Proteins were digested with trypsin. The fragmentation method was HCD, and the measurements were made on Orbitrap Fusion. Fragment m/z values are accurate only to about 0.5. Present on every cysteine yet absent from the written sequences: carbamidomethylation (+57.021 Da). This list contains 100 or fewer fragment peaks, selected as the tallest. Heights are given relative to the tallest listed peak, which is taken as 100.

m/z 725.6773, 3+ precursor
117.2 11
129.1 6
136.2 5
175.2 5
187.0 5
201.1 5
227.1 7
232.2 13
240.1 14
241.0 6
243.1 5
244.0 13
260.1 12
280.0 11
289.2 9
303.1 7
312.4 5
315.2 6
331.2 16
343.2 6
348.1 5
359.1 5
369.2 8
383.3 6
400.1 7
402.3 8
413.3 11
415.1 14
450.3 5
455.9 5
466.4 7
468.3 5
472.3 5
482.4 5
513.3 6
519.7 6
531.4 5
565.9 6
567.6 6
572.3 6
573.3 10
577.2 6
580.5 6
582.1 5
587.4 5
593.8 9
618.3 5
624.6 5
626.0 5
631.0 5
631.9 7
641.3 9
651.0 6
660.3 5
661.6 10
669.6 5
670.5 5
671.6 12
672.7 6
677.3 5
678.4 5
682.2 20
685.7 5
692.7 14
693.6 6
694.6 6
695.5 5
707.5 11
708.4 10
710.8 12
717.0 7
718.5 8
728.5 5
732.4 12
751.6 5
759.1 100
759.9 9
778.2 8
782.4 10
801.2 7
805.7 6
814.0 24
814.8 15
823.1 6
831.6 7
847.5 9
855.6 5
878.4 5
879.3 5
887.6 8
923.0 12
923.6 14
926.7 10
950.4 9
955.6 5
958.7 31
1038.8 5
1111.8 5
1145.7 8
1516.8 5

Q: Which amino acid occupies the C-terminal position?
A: Residue: arginine (R).

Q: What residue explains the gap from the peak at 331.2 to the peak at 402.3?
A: Gap 71.1: alanine (A), residue mass 71.0.

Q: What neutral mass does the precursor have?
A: 2174.010 Da, the result of (m/z minus 1.00728) times 3.

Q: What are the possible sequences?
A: VCAAEQPPLSM(+15.99)KDGSGLENR
Reliability: 0.99

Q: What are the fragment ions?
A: 175.2 [y1 +R]; 289.2 [y2 +N]; 732.4 [y7]; 847.5 [y8 +D]; 710.8 [y13^2]; 1516.8 [y14 +P]; 759.1 [y14^2]; 887.6 [y16^2 +EQ]; 923.0 [y17^2 +A]; 958.7 [y18^2 +A]; 1038.8 [y19^2 +C]; 692.7 [y19^3]; 260.1 [b2 +VC]; 331.2 [b3 +A]; 402.3 [b4 +A]; 400.1 [y3-18]; 641.3 [b6-18]; 232.2 [a2]; 303.1 [a3]; 814.0 [b16-18^2 or y15-18^2]

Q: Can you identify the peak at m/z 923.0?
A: m/z 923.0 is due to y17^2, that is, the last 17 residues (AEQPPLSMKDGSGLENR), charge 2+.

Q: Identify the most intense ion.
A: It is y14^2 at m/z 759.1: the last 14 residues (PPLSMKDGSGLENR), charge 2+.

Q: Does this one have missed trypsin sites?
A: n = 1; after K12.